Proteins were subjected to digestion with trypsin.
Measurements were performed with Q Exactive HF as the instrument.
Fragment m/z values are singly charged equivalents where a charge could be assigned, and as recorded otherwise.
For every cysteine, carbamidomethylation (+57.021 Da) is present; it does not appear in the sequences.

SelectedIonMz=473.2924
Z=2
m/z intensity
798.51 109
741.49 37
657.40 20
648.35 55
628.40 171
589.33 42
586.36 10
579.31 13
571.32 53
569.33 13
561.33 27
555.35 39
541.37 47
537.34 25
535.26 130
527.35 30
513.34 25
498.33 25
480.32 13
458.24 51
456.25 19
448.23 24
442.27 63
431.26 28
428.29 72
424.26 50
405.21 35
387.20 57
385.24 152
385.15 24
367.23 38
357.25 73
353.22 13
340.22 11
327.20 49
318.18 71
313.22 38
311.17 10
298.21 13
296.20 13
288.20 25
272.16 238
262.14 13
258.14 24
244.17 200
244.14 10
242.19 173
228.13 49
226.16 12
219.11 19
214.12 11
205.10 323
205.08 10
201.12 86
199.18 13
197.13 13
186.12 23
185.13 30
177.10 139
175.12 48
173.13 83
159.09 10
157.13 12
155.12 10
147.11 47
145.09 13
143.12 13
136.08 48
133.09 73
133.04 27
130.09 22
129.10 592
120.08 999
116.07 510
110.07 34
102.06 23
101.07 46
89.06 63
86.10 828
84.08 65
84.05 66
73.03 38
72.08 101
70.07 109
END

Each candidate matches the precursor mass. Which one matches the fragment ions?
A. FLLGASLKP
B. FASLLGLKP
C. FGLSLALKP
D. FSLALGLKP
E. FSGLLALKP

C (FGLSLALKP). b and y ions with a match: 6 for A, 7 for B, 12 for C, 6 for D and 8 for E.

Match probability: 99%
Fragment matches: 70.07 (imm. P), 84.08 (imm. K-17), 86.10 (imm. L/I), 116.07 (y1), 120.08 (imm. F), 157.13 (LA-28 internal), 173.13 (LS-28 internal), 177.10 (a2), 185.13 (LA internal), 201.12 (LS internal), 205.10 (b2), 226.16 (y2-18), 242.19 (LK internal), 244.17 (y2), 258.14 (GLS internal), 272.16 (SLA internal), 298.21 (LAL internal), 313.22 (ALK internal), 318.18 (b3), 340.22 (y3-17), 357.25 (y3), 385.24 (LSLA internal), 387.20 (b4-18), 405.21 (b4), 428.29 (y4), 541.37 (y5), 571.32 (b6-18), 589.33 (b6), 628.40 (y6), 741.49 (y7), 798.51 (y8)